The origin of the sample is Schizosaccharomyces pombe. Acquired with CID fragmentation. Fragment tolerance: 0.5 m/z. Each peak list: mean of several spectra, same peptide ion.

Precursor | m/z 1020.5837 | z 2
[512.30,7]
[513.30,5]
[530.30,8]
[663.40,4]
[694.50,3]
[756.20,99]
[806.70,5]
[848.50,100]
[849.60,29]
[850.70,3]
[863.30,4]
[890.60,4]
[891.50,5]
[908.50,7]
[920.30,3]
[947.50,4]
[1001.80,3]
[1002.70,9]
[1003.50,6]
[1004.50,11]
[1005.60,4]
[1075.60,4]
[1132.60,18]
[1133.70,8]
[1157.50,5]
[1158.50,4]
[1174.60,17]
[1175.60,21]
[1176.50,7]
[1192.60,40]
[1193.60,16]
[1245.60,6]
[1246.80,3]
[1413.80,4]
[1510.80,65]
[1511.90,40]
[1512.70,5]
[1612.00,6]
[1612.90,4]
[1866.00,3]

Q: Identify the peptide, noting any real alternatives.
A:
1) NSNLTPPALGAGVPGPPLLVR (prob. 99%)

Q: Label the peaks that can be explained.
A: 848.50 -> y8, 756.20 -> y16²⁺, 1510.80 -> y16, 1511.90 -> y16 M+1, 1192.60 -> b13, 849.60 -> y8 M+1, 1175.60 -> b13-NH3, 1132.60 -> y12, 1174.60 -> b13-H2O, 1193.60 -> b13 M+1, 1004.50 -> y10, 1133.70 -> y12 M+1, 530.30 -> b5, 512.30 -> b5-H2O, 1176.50 -> b13-NH3 M+1, 908.50 -> b9, 1245.60 -> y13, 1612.00 -> y17, 806.70 -> y17²⁺, 891.50 -> b9-NH3, 1005.60 -> y10 M+1, 1612.90 -> y17 M+1, 863.30 -> y18²⁺, 1413.80 -> y15, 890.60 -> b9-H2O, 694.50 -> y6, 1866.00 -> b20, 920.30 -> y19²⁺

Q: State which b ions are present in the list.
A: b5, b9, b13 and b20.